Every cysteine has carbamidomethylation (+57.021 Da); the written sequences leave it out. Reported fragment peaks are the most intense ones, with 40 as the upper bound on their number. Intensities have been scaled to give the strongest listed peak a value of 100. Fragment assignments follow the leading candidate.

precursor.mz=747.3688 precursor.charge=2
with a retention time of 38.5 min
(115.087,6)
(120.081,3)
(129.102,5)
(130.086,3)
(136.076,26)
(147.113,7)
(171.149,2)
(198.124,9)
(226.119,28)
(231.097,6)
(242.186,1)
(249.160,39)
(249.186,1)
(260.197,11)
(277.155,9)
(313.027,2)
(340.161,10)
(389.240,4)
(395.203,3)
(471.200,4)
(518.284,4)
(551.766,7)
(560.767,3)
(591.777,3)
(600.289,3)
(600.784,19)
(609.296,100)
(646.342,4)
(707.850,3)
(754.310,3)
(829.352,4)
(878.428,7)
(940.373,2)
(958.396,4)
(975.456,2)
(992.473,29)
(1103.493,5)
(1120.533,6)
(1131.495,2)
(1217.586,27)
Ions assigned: 129.10 y1-H2O; 130.09 y1-NH3; 136.08 imm Y; 147.11 y1; 198.12 internal PQ-CO; 226.12 internal PQ; 242.19 y2-H2O; 249.16 a2; 260.20 y2; 277.16 b2; 340.16 internal PQN; 389.24 y3; 471.20 internal PQNM; 518.28 y4; 551.77 y9-H2O++; 560.77 y9++; 600.29 y10-H2O++; 600.78 y10-NH3++; 609.30 y10++; 646.34 y5; 878.43 y7; 992.47 y8; 1120.53 y9; 1217.59 y10
Best candidate: YLPQNMTQEELK - 99%
Elemental formula: C65H104N16O22S | Calculated mass: 1492.7232 Da | Error: -0.1 ppm | Protein's organism: Homo sapiens

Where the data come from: Species: Homo sapiens. Note that fragmentation was by HCD.